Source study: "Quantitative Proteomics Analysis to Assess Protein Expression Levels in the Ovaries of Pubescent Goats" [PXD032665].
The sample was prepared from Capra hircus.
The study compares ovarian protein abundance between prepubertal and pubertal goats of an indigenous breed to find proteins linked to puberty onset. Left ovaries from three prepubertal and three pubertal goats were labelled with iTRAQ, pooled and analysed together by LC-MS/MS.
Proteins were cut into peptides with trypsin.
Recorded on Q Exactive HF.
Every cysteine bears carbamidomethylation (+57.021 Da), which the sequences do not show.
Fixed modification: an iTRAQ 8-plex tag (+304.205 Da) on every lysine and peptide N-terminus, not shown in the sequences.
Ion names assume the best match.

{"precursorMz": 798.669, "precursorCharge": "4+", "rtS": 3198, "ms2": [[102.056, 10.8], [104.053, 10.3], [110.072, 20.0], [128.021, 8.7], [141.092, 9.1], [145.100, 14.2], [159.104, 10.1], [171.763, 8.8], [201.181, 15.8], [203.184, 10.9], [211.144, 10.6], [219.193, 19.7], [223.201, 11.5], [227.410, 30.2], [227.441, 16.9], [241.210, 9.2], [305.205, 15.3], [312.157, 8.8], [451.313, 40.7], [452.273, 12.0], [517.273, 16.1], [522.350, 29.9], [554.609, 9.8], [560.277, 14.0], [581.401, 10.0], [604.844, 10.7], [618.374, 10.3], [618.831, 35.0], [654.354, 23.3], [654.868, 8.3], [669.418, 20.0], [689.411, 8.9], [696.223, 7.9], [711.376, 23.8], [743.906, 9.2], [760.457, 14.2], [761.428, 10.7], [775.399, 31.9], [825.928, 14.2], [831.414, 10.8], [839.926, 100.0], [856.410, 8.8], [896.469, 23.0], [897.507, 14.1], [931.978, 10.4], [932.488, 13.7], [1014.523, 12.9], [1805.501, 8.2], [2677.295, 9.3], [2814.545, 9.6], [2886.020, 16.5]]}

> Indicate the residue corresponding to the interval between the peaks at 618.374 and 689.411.
A difference of 71.037 is observed; it matches alanine (A), residue mass 71.037.

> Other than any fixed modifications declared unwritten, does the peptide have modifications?
None.

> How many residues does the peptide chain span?
25 residues in total.

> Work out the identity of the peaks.
| m/z | ion |
|---|---|
| 451.313 | y(1) +K |
| 522.350 | y(2) +A |
| 669.418 | y(3) +F |
| 1014.523 | y(6) +DTE |
| 618.374 | b(3) +ALE |
| 689.411 | b(4) +A |
| 760.457 | b(5) +A |
| 897.507 | b(6) +H |
| 618.831 | b(10) 2+ |
| 654.354 | b(11) 2+ +A |
| 711.376 | b(12) 2+ +N |
| 775.399 | b(13) 2+ +Q |
| 839.926 | b(14) 2+ +E |
| 896.469 | b(15) 2+ +I |
| 931.978 | b(16) 2+ +A |
| 831.414 | b(14)-NH3 2+ |
| 102.056 | Imm-E |
| 104.053 | Imm-M |
| 110.072 | Imm-H |
| 932.488 | b(16) 2+ iso1 |

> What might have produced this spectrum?
* ALEAAHGPGQANQEIAAMIDTEFAK (confidence 99%)